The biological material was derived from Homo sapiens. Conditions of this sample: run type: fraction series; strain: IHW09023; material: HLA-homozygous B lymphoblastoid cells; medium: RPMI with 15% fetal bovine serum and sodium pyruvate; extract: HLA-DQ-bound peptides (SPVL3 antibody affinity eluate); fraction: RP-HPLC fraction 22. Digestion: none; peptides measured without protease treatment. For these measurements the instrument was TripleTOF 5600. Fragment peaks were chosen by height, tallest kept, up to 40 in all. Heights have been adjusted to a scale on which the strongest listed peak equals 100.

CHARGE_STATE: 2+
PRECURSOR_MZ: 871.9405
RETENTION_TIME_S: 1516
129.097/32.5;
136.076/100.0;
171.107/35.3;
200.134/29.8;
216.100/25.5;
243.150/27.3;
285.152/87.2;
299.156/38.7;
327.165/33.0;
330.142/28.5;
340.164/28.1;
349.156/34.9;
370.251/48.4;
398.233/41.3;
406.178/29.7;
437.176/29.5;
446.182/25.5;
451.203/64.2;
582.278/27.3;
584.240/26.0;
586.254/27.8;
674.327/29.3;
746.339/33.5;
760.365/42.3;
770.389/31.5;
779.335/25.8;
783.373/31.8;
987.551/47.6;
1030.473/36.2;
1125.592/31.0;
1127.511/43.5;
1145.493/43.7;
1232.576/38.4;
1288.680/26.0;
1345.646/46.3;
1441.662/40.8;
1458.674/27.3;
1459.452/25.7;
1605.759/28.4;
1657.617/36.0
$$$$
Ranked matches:
* GIINISVEGLHDVM[Oxidation]TE - moderate, 75%
Measured neutral mass: 1741.866 Da
Peak labels:
m/z 1145.493: y10
m/z 1232.576: y11
m/z 1345.646: y12
m/z 171.107: b2
m/z 398.233: b4
m/z 1127.511: y10-18
m/z 1441.662: y13-18